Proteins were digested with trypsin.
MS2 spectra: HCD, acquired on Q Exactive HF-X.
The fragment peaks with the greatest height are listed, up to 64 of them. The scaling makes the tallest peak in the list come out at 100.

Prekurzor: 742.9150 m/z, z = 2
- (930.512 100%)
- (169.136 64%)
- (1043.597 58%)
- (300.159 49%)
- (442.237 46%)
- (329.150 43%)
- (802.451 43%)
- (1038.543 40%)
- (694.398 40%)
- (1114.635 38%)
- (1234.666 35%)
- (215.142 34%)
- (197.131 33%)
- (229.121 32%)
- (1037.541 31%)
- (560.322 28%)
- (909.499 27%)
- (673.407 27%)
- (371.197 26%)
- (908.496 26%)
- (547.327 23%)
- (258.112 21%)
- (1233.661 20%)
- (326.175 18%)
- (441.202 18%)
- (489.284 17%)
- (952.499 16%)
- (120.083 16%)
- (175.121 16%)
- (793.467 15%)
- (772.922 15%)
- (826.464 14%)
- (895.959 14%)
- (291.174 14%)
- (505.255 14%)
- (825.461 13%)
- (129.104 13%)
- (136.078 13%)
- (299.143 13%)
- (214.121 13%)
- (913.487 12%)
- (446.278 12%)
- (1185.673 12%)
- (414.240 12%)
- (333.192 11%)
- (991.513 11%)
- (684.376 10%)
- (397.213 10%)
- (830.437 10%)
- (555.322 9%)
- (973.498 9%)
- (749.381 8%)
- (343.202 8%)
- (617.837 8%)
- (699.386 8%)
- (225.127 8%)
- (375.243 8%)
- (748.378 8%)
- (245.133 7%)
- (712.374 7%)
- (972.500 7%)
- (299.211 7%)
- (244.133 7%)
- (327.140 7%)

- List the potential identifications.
  LN(+0.98)AAAIQEIANSLR
ID confidence: confident, 98%

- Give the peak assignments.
  175.121 is y1, 375.243 is y3, 489.284 is y4, 560.322 is y5, 673.407 is y6, 802.451 is y7, 930.512 is y8, 1043.597 is y9, 1114.635 is y10, 1185.673 is y11, 229.121 is b2, 300.159 is b3, 371.197 is b4, 442.237 is b5, 555.322 is b6, 913.487 is y8-NH3, 343.202 is a4, 414.240 is a5, 214.121 is int(AAA), 258.112 is int(N(+0.98)AA), 329.150 is int(N(+0.98)AAA)

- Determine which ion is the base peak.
  m/z 930.512 is y8: the last 8 residues (QEIANSLR), charge 1+.

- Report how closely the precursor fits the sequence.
  Calculated m/z 742.9070 implies an error of +10.8 ppm.

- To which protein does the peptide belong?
  Gamma-glutamyl phosphate reductase (proA, A0A9Q3XVQ5, Leuconostoc gasicomitatum), residues 70 to 83.

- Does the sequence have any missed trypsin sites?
  None present.